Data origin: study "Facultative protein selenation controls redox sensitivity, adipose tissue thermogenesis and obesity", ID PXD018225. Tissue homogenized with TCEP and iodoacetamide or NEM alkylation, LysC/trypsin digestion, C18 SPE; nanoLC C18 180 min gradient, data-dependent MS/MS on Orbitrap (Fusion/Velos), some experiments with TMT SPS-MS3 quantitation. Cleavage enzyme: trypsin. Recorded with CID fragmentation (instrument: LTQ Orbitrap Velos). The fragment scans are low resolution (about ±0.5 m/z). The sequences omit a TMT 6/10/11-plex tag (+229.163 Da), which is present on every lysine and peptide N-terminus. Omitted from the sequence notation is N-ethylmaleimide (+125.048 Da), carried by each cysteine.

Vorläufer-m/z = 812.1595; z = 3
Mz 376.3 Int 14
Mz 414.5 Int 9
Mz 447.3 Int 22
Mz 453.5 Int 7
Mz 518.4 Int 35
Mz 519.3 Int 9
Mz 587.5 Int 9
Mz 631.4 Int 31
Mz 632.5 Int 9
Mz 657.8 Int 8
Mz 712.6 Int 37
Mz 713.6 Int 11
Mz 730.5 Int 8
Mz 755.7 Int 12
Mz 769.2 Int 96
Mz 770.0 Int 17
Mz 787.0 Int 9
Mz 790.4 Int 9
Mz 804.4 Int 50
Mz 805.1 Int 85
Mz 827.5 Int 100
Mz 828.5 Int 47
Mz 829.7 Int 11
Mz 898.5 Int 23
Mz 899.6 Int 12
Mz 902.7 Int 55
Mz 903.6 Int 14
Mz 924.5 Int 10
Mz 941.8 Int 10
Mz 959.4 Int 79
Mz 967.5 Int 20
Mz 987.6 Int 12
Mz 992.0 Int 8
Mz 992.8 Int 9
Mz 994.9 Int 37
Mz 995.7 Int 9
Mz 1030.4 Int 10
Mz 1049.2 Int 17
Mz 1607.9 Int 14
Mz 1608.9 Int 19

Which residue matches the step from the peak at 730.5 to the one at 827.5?
With a residue mass of 97.1, proline (P) matches the gap of 97.0.

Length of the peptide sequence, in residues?
Number of residues: 15.

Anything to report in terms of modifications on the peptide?
No, none.

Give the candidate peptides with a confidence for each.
{"KPIGLCCIAPVLAAK": "confident"}

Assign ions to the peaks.
y6: 827.5
b8^2: 769.2
b12^2: 959.4
b11^2: 902.7
b9^2: 804.4
y6+i: 828.5
b7^2: 712.6
b13^2: 994.9
y3: 518.4
y4: 631.4
y7: 898.5
y2: 447.3
b5: 967.5
b9: 1607.9
y1: 376.3
y7+i: 899.6
y14^2: 924.5
b14^2: 1030.4
y6^2: 414.5
y3+i: 519.3
y4+i: 632.5
b1: 587.5
y5: 730.5